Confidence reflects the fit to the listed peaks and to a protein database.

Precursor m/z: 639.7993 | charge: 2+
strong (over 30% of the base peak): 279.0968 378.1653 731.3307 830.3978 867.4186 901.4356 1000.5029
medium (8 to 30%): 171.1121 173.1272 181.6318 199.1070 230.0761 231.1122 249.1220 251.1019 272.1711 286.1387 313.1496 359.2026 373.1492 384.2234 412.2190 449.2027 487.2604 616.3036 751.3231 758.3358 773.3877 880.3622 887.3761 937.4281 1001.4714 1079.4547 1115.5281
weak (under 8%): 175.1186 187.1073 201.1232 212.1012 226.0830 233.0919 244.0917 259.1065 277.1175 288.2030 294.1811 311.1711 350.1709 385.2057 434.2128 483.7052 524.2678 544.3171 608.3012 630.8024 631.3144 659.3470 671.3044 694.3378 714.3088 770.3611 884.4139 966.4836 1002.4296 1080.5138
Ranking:
1. YDVAVDEQSPR (99%)
Formula: C54H83N15O21; Calculated monoisotopic mass: 1277.5888 Da; Share of listed intensity explained: 58%; Bond coverage: 10 of 10; Protein match: Hexokinase-1 (HXK1, P04806); Protein positions: 285-295; Residues the ladder does not order: none
Assigned peaks: 175.12 = y1, 272.17 = y2, 359.20 = y3, 487.26 = y4, 616.30 = y5, 731.33 = y6, 830.40 = y7, 901.44 = y8, 1000.50 = y9, 1115.53 = y10, 279.10 = b2, 378.17 = b3, 449.20 = b4, 714.31 = y6-NH3, 884.41 = y8-NH3, 251.10 = a2, 350.17 = a3, 171.11 = internal VA, 286.14 = internal DVA, 313.15 = internal QSP, 385.21 = internal DVAV

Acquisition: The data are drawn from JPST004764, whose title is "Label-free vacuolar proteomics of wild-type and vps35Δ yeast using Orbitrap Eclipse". The sample originates from Saccharomyces cerevisiae. Sample details: strain: BY4741; material: isolated vacuoles; genotype: vps35 deletion; time: stationary phase. Protease for the digest: trypsin. MS instrument: Orbitrap Eclipse | fragmentation: HCD.